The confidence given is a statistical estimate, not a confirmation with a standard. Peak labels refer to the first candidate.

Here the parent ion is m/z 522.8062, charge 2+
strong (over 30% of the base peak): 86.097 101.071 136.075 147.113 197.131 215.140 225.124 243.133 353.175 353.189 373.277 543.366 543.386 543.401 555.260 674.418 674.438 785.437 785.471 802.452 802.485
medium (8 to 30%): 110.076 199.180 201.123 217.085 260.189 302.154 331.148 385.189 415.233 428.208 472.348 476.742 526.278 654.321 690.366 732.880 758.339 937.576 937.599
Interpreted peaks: 147.113 = y1 +K | 373.277 = y3 +LL | 472.348 = y4 +V | 543.386 = y5 +A | 674.418 = y6 +M | 802.485 = y7 +Q | 243.133 = b2 +EI | 225.124 = b2-H2O | 555.260 = b5-H2O | 654.321 = b6-H2O | 215.140 = a2 | 302.154 = int MAV | 86.097 = imm(L/I) | 101.071 = imm(Q)
Top hit: EIQMAVLLK
ID confidence: 99%
PTMs: none
Elemental formula: C47H85N11O13S
Precursor mass error: -6.7 ppm
Intensity explained: 44%
Bond coverage: 6 of 8
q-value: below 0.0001
Protein match: Proteasome assembly chaperone 2 (PSMG2, Q969U7)
Species: Homo sapiens
Measured neutral mass: 1043.598 Da
Stretches of unproven order: E1-I2

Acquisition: The sample derives from Homo sapiens. Recorded for this sample: material: induced pluripotent stem cells; strain: 32R1-P32. The peptides come from proteins digested with trypsin. The spectra were recorded on TripleTOF 5600.